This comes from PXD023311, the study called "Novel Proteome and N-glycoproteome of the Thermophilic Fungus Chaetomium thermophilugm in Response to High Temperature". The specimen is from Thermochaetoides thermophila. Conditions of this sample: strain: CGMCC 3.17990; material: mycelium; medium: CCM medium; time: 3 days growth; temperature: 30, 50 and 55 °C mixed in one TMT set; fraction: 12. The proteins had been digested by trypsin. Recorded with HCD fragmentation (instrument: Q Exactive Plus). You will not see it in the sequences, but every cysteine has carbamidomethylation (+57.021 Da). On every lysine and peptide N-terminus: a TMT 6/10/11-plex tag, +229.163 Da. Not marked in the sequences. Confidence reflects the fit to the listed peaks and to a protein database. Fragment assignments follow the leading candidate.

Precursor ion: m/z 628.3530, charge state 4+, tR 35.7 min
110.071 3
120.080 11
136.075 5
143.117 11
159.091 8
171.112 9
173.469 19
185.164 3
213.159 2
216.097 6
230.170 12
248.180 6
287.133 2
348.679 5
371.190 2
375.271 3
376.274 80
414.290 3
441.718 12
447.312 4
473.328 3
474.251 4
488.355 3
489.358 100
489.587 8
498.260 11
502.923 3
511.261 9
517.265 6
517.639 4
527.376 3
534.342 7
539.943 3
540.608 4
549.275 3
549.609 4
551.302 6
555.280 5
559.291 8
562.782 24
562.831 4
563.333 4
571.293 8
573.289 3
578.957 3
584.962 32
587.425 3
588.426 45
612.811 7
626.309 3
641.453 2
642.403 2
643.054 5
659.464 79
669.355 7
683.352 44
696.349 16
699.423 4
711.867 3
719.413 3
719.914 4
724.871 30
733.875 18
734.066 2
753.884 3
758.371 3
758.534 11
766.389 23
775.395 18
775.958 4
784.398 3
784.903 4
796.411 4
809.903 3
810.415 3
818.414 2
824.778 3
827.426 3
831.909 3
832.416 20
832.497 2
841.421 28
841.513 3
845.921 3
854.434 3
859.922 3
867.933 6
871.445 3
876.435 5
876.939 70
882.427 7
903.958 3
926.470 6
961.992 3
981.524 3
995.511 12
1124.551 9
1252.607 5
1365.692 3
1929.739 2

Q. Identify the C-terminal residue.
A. Lysine, i.e. K.

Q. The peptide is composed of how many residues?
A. A total of 18 residues.

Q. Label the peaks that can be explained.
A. {"y1 +K": 376.274, "y2 +L": 489.358, "y3 +V": 588.426, "y4 +A": 659.464, "y5 +V": 758.534, "b3 +EAE": 559.291, "b4 +H": 696.349, "b4(2+)": 348.679, "b5 +W": 882.427, "b5(2+)": 441.718, "b6 +L": 995.511, "b6(2+)": 498.260, "b7 +E": 1124.551, "b7(2+)": 562.782, "b8 +Q": 1252.607, "b9 +L": 1365.692, "b9(2+)": 683.352, "b10(2+) +T": 733.875, "b11(2+) +T": 784.398, "b12(2+) +N": 841.421, "b13(2+) +A": 876.939, "b14(2+) +V": 926.470, "b15(2+) +A": 961.992, "y4-H2O": 641.453, "b10-H2O(2+)": 724.871, "b11-H2O(2+)": 775.395, "b12-H2O(2+)": 832.416, "b13-H2O(2+)": 867.933, "a5": 854.434, "internal-AV-CO": 143.117, "internal-AV": 171.112, "internal-VL-CO": 185.164, "internal-VL": 213.159, "internal-TN": 216.097, "internal-TNA": 287.133, "internal-LEQ": 371.190, "immonium H": 110.071, "immonium W": 159.091, "cleaved tag": 230.170, "b11(2+)+i": 784.903}

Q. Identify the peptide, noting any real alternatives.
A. EAEHWLEQLTTNAVAVLK
How sure: firm
Could also be: n/a

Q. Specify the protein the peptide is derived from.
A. Clustered mitochondria protein homolog (CLU1, G0S6Y4, Chaetomium thermophilum), residues 1166 to 1183.

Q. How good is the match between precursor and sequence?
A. The error is -4.7 ppm relative to the theoretical m/z of 628.3559.

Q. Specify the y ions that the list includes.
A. y1, y2, y3, y4 and y5.

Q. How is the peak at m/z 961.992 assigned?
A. m/z 961.992 is assigned as b15(2+), that is, the first 15 residues (EAEHWLEQLTTNAVA), charge 2+.